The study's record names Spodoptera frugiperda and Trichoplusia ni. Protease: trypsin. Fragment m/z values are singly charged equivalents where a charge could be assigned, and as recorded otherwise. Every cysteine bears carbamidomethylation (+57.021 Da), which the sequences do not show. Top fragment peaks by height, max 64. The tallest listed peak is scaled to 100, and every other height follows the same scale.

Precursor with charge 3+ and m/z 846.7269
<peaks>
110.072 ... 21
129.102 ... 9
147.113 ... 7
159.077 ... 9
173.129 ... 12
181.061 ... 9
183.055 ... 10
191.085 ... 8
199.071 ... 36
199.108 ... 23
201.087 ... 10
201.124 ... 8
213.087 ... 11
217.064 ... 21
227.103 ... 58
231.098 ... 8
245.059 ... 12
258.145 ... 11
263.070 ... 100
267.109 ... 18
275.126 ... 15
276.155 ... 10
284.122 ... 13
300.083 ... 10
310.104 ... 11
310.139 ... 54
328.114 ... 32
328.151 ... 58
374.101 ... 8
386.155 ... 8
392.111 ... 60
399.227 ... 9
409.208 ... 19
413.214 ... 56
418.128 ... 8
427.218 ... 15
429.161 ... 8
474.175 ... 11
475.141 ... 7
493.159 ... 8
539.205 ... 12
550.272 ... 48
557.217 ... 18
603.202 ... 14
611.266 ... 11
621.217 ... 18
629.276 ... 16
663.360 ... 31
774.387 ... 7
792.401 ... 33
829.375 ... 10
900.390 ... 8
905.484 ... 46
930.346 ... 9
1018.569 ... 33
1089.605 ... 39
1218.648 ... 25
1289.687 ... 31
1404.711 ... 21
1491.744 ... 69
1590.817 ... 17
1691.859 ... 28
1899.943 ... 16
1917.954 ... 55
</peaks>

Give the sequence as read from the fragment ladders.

The precursor is at m/z 846.7269, its charge is 3+, and its neutral mass is 2537.159 Da.

y series, C-terminal residue first, counted from water plus a proton (19.018):
y1 147.113: +128.095 = K
y2 276.155: +129.042 = E
y3 413.214: +137.059 = H
y4 550.272: +137.058 = H
y5 663.360: +113.088 = L/I
y6 792.401: +129.041 = E
y7 905.484: +113.083 = L/I
y8 1018.569: +113.085 = L/I
y9 1089.605: +71.036 = A
y10 1218.648: +129.043 = E
y11 1289.687: +71.039 = A
y12 1404.711: +115.024 = D
y13 1491.744: +87.033 = S
y14 1590.817: +99.073 = V
y15 1691.859: +101.042 = T
y17 1917.954: +226.095 = possibly E + P
End of the y ladder to MH+: 620.21 = a stretch of undetermined residues

The b ladder begins at 1.007 (a proton) and is read from the N-terminus:
b2 263.070: +262.063 = possibly D + M(+15.99), or M + M
b3 392.111: +129.041 = E
b4 493.159: +101.048 = T
b? 621.217: +128.058 = possibly Q, or A + G

That gives [gap 262.063]ET[gap 128.058][gap 226.095]TVSDAEALLELHHEK; these steps do not settle the rest. L = Leu or Ile.

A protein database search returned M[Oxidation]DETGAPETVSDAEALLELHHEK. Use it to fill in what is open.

262.063 Da is M[Oxidation]D, whose residues add up to 262.062.
128.058 Da is GA, whose residues add up to 128.059.
226.095 Da is PE, whose residues add up to 226.095.
Calculated mass 2537.159 Da; observed 2537.159 Da.

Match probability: 99%
Interpreted peaks: 147.113 is y1 | 276.155 is y2 | 413.214 is y3 | 550.272 is y4 | 663.360 is y5 | 792.401 is y6 | 905.484 is y7 | 1018.569 is y8 | 1089.605 is y9 | 1218.648 is y10 | 1289.687 is y11 | 1404.711 is y12 | 1491.744 is y13 | 1590.817 is y14 | 1691.859 is y15 | 1917.954 is y17 | 263.070 is b2 | 392.111 is b3 | 493.159 is b4 | 621.217 is b6 | 129.102 is y1-18 | 258.145 is y2-18 | 774.387 is y6-18 | 1899.943 is y17-18 | 199.071 is b2-64 | 245.059 is b2-18 | 328.114 is b3-64 | 374.101 is b3-18 | 429.161 is b4-64 | 557.217 is b6-64 | 603.202 is b6-18 | 930.346 is b9-18 | 159.077 is int. TG | 173.129 is int. TV-28 | 199.108 is int. PE-28 | 201.087 is int. AE | 201.124 is int. TV | 213.087 is int. ET-18 | 227.103 is int. PE | 231.098 is int. ET | 267.109 is int. HE | 275.126 is int. HH | 310.139 is int. PET-18 | 328.151 is int. PET | 427.218 is int. PETV | 629.276 is int. PETVSD | 110.072 is imm(H)